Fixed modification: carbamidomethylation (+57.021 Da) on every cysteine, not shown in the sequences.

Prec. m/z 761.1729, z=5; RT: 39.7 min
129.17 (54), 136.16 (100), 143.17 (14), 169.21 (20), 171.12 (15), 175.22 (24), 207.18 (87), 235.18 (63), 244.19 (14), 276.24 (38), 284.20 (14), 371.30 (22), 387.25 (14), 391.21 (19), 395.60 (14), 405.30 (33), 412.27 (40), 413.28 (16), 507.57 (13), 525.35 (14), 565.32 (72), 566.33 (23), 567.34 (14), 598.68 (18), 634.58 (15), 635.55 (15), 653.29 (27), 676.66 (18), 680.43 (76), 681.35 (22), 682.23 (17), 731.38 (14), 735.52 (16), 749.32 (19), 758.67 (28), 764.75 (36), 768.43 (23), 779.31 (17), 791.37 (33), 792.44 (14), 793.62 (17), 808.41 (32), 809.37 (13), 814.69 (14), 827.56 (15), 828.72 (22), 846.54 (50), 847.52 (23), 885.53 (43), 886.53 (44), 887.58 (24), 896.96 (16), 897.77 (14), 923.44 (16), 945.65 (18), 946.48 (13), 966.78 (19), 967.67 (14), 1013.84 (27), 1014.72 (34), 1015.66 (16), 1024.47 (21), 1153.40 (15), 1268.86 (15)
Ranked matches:
  AYVGVDPVKEPIPVRPTAHYTMGGIETDQN(+0.98)CETR (0.95)
Molecular formula: C164H257N45O55S2; Matched intensity: 51%; Bond coverage: 15 of 33; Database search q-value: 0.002; Organism: Escherichia coli; Neutral mass: 3800.828 Da; Residues whose order the peaks leave open: A1-Y2, V3-G4, V5-A18, Y20-T21, M22-G24
Fragment annotation:
136.16 → Y immonium
207.18 → a2
680.43 → y5
565.32 → y4
235.18 → b2
846.54 → b24^3
276.24 → y2
764.75 → b21^3
791.37 → y6-NH3
405.30 → y3
808.41 → y6
175.22 → y1
566.33 → y4 iso1
681.35 → y5 iso1
1024.47 → y8
391.21 → b4
945.65 → b18^2
676.66 → b19^3
923.44 → y7
1153.40 → y9
1268.86 → b12 or b24^2
387.25 → y3-H2O
792.44 → y6-NH3 iso1
809.37 → y6 iso1

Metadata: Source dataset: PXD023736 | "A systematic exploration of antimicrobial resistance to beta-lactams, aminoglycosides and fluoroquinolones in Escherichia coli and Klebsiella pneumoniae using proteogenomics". Sample: Escherichia coli. Peptides were produced with trypsin as the protease. Mass spectrometer Orbitrap Fusion Lumos, fragmentation HCD. The fragment scans are low resolution (about ±0.5 m/z).